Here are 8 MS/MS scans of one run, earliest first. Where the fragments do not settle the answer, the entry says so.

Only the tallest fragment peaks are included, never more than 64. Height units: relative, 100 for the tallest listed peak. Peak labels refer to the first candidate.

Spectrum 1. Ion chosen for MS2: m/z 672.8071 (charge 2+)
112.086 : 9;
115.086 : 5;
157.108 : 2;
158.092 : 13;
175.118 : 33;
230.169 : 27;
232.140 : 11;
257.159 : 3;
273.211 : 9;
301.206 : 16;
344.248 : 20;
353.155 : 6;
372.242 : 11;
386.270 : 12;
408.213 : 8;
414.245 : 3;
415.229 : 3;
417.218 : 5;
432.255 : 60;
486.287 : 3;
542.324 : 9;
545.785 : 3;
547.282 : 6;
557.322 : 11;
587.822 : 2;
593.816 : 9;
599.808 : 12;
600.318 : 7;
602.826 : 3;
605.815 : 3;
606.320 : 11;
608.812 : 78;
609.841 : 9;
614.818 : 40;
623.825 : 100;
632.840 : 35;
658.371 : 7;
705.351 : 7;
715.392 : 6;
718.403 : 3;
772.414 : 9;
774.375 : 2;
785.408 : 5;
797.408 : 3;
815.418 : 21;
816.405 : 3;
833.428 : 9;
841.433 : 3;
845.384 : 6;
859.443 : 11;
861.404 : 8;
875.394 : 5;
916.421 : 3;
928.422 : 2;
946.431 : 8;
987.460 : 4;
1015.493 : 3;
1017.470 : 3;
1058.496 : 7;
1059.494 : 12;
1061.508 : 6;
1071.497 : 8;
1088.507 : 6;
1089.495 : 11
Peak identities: 112.086 -> immonium R-NH3 | 157.108 -> y1-H2O+ | 158.092 -> y1-NH3+ | 175.118 -> y1+ | 230.169 -> whole tag | 232.140 -> y2+ | 273.211 -> a1+ | 301.206 -> b1+ | 344.248 -> a2+ | 372.242 -> b2+ | 486.287 -> b4+ | 557.322 -> b5+ | 658.371 -> b6+ | 715.392 -> b7+ | 772.414 -> b8+ | 841.433 -> b9-H2O+ | 859.443 -> b9+ | 875.394 -> y11-H3PO4+ | 946.431 -> y12-H3PO4+ | 1015.493 -> b11-H3PO4+
First choice: (tmt)-AAGGATGGSSS(ph)GR, probability 65%; (tmt)-AAGGATGGSS(ph)SGR, probability 25%; (tmt)-AAGGATGGS(ph)SSGR, probability 5%
Protein: Protein FAM221A (CHLRE_03g202337v5, A0A2K3DZL2)
Position in protein: 119-131

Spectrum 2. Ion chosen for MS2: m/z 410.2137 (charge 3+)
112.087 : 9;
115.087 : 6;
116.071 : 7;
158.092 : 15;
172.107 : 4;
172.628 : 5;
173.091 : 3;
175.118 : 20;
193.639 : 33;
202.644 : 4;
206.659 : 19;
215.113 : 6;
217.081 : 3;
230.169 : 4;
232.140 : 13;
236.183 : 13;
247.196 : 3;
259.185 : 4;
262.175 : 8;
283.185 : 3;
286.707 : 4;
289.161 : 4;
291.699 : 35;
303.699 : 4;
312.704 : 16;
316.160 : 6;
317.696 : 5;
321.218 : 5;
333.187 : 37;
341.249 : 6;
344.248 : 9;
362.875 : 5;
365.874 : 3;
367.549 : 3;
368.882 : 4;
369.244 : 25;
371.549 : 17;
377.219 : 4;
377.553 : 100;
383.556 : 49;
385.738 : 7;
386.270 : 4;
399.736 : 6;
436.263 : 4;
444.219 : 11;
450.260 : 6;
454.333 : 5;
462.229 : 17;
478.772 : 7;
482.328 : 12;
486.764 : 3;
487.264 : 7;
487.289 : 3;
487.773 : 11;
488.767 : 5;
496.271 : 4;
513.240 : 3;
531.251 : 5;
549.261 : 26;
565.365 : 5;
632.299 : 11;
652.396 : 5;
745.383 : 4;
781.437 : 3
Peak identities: 112.087 -> immonium R-NH3 | 158.092 -> y1-NH3+ | 175.118 -> y1+ | 193.639 -> b1++ | 215.113 -> y2-NH3+ | 217.081 -> int(SE) | 230.169 -> whole tag | 232.140 -> y2+ | 291.699 -> b3-H3PO4++ | 316.160 -> y3-NH3+ | 333.187 -> y3+ | 377.553 -> precursor-H3PO4+++ | 386.270 -> b1+ | 399.736 -> b5-H3PO4++ | 444.219 -> y4-H2O+ | 450.260 -> b6-H3PO4++ | 462.229 -> y4+ | 478.772 -> b7-H3PO4++ | 482.328 -> b2-NH3+ | 531.251 -> y5-H2O+ | 549.261 -> y5+ | 632.299 -> y6-H3PO4+ | 745.383 -> y7-H3PO4+
First choice: (tmt)-RLT(ph)SETGR, probability 98%
Chemical formula: C44[13C]4H87N15[15N]O19P
Calculated monoisotopic mass: 1227.6176 Da
Cleavages seen: 6 of 7
Protein: Kinesin motor domain-containing protein (CHLRE_12g546100v5, A0A2K3D6I6)
Position in protein: 542-549

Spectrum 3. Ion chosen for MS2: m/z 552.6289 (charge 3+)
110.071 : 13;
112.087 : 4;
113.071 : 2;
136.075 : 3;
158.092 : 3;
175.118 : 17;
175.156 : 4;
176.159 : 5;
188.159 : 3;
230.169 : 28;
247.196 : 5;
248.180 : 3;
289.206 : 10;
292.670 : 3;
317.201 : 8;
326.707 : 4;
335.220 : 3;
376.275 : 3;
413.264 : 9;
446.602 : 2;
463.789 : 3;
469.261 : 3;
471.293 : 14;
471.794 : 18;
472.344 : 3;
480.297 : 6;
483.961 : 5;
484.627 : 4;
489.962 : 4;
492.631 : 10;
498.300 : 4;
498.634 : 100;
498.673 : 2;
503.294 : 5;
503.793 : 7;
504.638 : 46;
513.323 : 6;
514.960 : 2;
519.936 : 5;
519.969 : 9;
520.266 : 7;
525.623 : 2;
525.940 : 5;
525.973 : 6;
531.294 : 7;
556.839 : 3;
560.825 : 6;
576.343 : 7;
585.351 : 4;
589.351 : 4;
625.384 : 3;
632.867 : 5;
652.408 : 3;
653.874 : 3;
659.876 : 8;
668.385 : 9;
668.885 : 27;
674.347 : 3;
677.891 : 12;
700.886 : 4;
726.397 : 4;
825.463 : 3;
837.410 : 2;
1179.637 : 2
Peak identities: 110.071 -> immonium H | 112.087 -> immonium R-NH3 | 158.092 -> y1-NH3+ | 175.118 -> y1+ | 230.169 -> whole tag | 289.206 -> a1+ | 317.201 -> b1+ | 326.707 -> y3-NH3++ | 335.220 -> y3++ | 413.264 -> y5++ | 463.789 -> y6++ | 513.323 -> y7++ | 519.969 -> precursor-H3PO4+++ | 531.294 -> precursor-CH4SO+++ | 652.408 -> y3-NH3+
First choice: (tmt)-SM(ox)S(ph)VTGVHK(tmt)R, probability 70%; (tmt)-S(ph)M(ox)SVTGVHK(tmt)R, probability 25%
Protein: Serine/threonine-protein phosphatase (CHLRE_01g050850v5, A0A2K3E829)
Position in protein: 518-527

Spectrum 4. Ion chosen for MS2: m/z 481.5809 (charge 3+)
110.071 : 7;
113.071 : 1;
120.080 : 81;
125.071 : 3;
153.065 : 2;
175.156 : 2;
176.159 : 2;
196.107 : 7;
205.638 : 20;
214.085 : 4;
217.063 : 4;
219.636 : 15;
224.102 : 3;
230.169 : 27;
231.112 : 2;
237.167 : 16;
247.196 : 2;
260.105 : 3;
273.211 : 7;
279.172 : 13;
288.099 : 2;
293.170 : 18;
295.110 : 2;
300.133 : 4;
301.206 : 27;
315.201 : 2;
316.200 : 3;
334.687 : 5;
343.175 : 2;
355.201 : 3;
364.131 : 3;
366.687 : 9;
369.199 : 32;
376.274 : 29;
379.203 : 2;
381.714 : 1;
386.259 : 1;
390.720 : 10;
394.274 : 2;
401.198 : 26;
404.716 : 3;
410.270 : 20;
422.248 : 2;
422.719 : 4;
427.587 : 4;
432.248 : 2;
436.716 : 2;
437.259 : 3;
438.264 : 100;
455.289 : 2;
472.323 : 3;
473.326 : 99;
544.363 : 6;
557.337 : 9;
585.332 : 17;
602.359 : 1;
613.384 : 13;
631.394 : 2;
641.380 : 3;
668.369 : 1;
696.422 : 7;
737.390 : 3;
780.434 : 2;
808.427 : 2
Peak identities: 110.071 -> immonium H | 120.080 -> immonium F | 219.636 -> b2++ | 230.169 -> whole tag | 237.167 -> y2++ | 273.211 -> a1+ | 293.170 -> b3++ | 295.110 -> int(FM(ox)) | 301.206 -> b1+ | 366.687 -> b4++ | 376.274 -> y1+ | 401.198 -> b5-H3PO4++ | 410.270 -> a2+ | 436.716 -> b6-H3PO4++ | 438.264 -> b2+ | 473.326 -> y2+ | 544.363 -> y3+ | 557.337 -> a3+ | 585.332 -> b3+ | 613.384 -> y4-H3PO4+ | 668.369 -> b4-CH4SO+
First choice: (tmt)-AHFM(ox)S(ph)APK(tmt), probability 99%
Chemical formula: C56[13C]8H102N13[15N]2O18PS
Calculated monoisotopic mass: 1441.7195 Da
Cleavages seen: 7 of 7
Protein: Uncharacterized protein (CHLRE_06g292700v5, A8JFM9)
Position in protein: 163-170

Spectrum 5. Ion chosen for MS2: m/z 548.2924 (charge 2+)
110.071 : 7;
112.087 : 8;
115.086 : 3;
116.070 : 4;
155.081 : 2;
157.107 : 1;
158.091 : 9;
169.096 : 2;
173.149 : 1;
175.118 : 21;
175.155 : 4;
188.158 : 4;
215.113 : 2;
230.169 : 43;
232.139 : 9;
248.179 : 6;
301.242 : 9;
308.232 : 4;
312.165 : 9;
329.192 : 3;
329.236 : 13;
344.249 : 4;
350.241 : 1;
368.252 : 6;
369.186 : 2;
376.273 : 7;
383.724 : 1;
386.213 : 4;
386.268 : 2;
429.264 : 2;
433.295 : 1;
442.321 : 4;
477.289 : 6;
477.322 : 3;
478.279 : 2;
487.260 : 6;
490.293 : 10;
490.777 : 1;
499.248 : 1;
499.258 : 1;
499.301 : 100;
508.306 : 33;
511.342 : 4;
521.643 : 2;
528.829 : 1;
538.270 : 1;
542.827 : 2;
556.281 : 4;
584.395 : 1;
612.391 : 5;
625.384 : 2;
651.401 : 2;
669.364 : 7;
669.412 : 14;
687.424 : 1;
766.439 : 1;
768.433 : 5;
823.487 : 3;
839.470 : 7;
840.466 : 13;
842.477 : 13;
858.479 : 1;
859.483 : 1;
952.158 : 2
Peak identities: 112.087 -> immonium R-NH3 | 155.081 -> int(GP) | 157.107 -> y1-H2O+ | 158.091 -> y1-NH3+ | 175.118 -> y1+ | 215.113 -> y2-NH3+ | 230.169 -> whole tag | 232.139 -> y2+ | 301.242 -> a1+ | 312.165 -> y3-NH3+ | 329.192 -> y3+ | 329.236 -> b1+ | 369.186 -> y4-NH3+ | 386.213 -> y4+ | 442.321 -> b2+ | 487.260 -> y5+ | 499.301 -> precursor-H3PO4++ | 511.342 -> b3-H3PO4+ | 556.281 -> y6-H3PO4+ | 612.391 -> b4-H3PO4+ | 669.364 -> y7-H3PO4+ | 669.412 -> b5-H3PO4+ | 823.487 -> b7-H3PO4+
First choice: (tmt)-VLS(ph)TGPGR, probability 99%
Chemical formula: C41[13C]4H80N12[15N]O16P
Calculated monoisotopic mass: 1094.5688 Da
Cleavages seen: 7 of 7
Protein: Uncharacterized protein (CHLRE_13g603050v5, A0A2K3D186)
Position in protein: 789-796

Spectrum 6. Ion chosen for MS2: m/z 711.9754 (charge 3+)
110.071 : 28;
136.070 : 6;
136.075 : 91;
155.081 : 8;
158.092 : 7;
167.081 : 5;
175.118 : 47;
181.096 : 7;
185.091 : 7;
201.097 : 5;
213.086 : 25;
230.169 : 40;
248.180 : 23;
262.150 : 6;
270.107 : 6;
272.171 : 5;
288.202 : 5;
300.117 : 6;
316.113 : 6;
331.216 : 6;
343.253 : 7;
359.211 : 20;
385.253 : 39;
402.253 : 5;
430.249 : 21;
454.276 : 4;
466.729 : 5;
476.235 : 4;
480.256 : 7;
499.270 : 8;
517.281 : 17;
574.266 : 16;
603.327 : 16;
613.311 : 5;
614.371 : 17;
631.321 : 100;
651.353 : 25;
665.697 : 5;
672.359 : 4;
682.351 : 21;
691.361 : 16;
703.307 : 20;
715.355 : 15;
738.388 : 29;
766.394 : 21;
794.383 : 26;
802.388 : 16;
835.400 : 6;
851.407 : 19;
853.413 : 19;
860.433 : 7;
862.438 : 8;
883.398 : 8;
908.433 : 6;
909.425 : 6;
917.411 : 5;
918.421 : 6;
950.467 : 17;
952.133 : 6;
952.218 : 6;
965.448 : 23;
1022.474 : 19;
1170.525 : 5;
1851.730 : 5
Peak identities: 136.075 -> immonium Y | 155.081 -> int(GP) | 158.092 -> y1-NH3+ | 175.118 -> y1+ | 185.091 -> int(PD-CO) | 213.086 -> int(PD) | 230.169 -> whole tag | 270.107 -> int(GPD) | 288.202 -> y2+ | 300.117 -> int(PDS) | 331.216 -> a1+ | 359.211 -> b1+ | 385.253 -> y3+ | 402.253 -> a2+ | 430.249 -> b2+ | 454.276 -> y4-H3PO4+ | 499.270 -> b3-H2O+ | 517.281 -> b3+ | 603.327 -> a4+ | 613.311 -> b4-H2O+ | 631.321 -> b4+ | 703.307 -> y15-H3PO4++ | 715.355 -> y7-H3PO4+ | 766.394 -> a5+ | 794.383 -> b5+ | 802.388 -> y8-H3PO4+ | 851.407 -> b6+ | 908.433 -> b7+ | 917.411 -> y9-H3PO4+ | 918.421 -> y9-H3PO4+ isotope | 965.448 -> b8+ | 1022.474 -> b9+
First choice: (tmt)-EASNYGGGGPDSGGM(ox)S(ph)PLR, probability 99%
Chemical formula: C81[13C]4H134N24[15N]O35PS
Calculated monoisotopic mass: 2132.9037 Da
Cleavages seen: 12 of 18
Protein: Protein kinase domain-containing protein (CHLRE_10g434500v5, A0A2K3DA31)
Position in protein: 659-677

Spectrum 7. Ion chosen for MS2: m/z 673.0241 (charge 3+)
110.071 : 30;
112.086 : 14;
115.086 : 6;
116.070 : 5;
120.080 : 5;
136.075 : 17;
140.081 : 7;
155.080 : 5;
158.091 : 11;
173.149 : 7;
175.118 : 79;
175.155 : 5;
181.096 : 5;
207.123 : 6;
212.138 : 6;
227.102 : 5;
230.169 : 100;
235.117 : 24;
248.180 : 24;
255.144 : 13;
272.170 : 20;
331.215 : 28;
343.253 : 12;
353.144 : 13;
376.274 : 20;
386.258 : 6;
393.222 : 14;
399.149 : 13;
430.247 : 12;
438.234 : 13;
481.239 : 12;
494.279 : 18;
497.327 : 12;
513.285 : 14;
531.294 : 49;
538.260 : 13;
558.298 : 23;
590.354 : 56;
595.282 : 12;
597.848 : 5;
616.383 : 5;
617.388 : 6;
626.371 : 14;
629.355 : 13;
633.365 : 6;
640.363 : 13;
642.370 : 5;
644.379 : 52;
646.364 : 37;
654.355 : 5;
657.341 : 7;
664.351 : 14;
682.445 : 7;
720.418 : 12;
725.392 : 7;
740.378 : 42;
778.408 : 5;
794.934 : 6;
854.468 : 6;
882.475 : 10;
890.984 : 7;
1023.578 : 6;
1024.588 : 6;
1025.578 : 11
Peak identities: 112.086 -> immonium R-NH3 | 136.075 -> immonium Y | 158.091 -> y1-NH3+ | 175.118 -> y1+ | 230.169 -> whole tag | 331.215 -> b1+ | 481.239 -> y4-NH3+ | 494.279 -> b2+ | 538.260 -> y5-NH3+ | 590.354 -> y9++ | 597.848 -> b6-H3PO4++ | 633.365 -> b7-H3PO4++ | 640.363 -> precursor-H3PO4+++ | 654.355 -> y6+ | 657.341 -> b3+ | 682.445 -> int(PK(tmt)AVG) | 725.392 -> y7+ | 740.378 -> b4-H3PO4+ | 794.934 -> y12-H3PO4++
First choice: (tmt)-TYYT(ph)PK(tmt)AVGPPER, probability 95%
Chemical formula: C84[13C]8H144N19[15N]2O27P
Calculated monoisotopic mass: 2016.0487 Da
Cleavages seen: 7 of 12
Protein: Uncharacterized protein (CHLRE_06g278194v5, A8J907)
Position in protein: 214-226

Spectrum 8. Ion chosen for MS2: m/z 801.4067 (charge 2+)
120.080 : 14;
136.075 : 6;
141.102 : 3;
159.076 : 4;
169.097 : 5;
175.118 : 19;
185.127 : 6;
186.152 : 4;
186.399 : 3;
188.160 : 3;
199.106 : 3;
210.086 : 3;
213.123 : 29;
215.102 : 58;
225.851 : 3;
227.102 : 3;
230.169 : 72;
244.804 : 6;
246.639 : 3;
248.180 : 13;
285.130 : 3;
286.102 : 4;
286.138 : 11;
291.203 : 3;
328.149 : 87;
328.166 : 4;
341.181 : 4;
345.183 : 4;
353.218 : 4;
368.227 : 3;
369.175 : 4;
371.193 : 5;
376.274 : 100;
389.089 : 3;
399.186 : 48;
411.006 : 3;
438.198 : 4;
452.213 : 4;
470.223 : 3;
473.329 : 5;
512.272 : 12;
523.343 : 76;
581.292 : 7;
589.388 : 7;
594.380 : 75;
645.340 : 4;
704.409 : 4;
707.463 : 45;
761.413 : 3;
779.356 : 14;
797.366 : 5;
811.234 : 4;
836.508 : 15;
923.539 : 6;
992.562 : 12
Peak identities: 120.080 -> immonium F | 185.127 -> a2+ | 213.123 -> b2+ | 215.102 -> int(VD) | 230.169 -> whole tag | 286.138 -> int(VDA) | 328.149 -> b3+ | 371.193 -> a4+ | 376.274 -> y1+ | 399.186 -> b4+ | 512.272 -> b5+ | 523.343 -> y2+ | 581.292 -> b6-H3PO4+ | 594.380 -> y3+ | 707.463 -> y4+ | 797.366 -> b8-H3PO4+ | 836.508 -> y5+ | 923.539 -> y6+ | 992.562 -> y7-H3PO4+
First choice: (ac)-AVDALS(ph)SELAFK(tmt), probability 98%
Chemical formula: C66[13C]4H114N14[15N]O25P
Calculated monoisotopic mass: 1600.7952 Da
Cleavages seen: 10 of 11
Protein: Vacuolar proton pump subunit B (CHLRE_02g076350v5, A8IA45)
Position in protein: 2-13

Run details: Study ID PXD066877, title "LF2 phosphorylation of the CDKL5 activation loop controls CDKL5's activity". Species sampled: Chlamydomonas reinhardtii. The study asks how the kinase CDKL5 (LF5) is activated by LF2 and how its loss changes cilia in Chlamydomonas. Purified flagella from wild type and lf5 mutant cells, along with CDKL5 mutant and rescued strains, were compared by TMT-labelled proteomics and phosphoproteomics. Each run holds a TMT mix of several strains. Experimental condition: method: TMT 6-plex, Q Exactive Plus. Protein digestion was performed with trypsin. Ions fragmented via HCD.